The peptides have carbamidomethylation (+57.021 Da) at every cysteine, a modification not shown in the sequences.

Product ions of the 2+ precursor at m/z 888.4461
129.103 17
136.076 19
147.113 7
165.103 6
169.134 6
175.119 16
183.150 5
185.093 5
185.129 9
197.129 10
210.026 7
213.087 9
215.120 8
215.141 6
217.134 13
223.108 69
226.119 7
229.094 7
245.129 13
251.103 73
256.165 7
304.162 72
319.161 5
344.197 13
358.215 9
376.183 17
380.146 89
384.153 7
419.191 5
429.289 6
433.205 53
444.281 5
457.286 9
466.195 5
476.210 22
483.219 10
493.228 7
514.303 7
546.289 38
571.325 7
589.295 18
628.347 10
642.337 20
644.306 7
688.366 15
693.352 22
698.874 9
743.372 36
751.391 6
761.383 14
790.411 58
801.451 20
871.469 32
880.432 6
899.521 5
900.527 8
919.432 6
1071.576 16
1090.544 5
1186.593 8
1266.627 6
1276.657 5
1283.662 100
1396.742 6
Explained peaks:
175.119 y1
304.162 y2
419.191 y3
476.210 y4
589.295 y5
688.366 y6
801.451 y7
900.527 y8
1071.576 y10
1186.593 y11
1283.662 y12
642.337 y12 2+
1396.742 y13
698.874 y13 2+
251.103 b2
380.146 b3
493.228 b4
1266.627 y12-NH3
223.108 a2
185.093 int PD-CO
213.087 int PD
384.153 int PDGN
483.219 int PDGNV
136.076 imm(Y)
Likeliest peptide: SYELPDGNVIVIGN[Deamidated]ER 99%
Chemical formula: C77H122N20O28
Precursor error: +2.2 ppm
Bond coverage: 13 of 15
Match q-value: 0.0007
Protein: Actin (ACT1, D7FQK6)
Location: 240-255
Taxon: Ectocarpus siliculosus
Precursor neutral mass: 1774.878 Da
Order taken from the database: S1-Y2, G7-N8

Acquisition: Taxon: Ectocarpus siliculosus. The sample: strain: Ec32; material: histones from isolated nuclei; extract: acid-extracted histones, SDS-PAGE gel band, protease digest. For digestion, trypsin was used. Instrument: Q Exactive HF-X, HCD.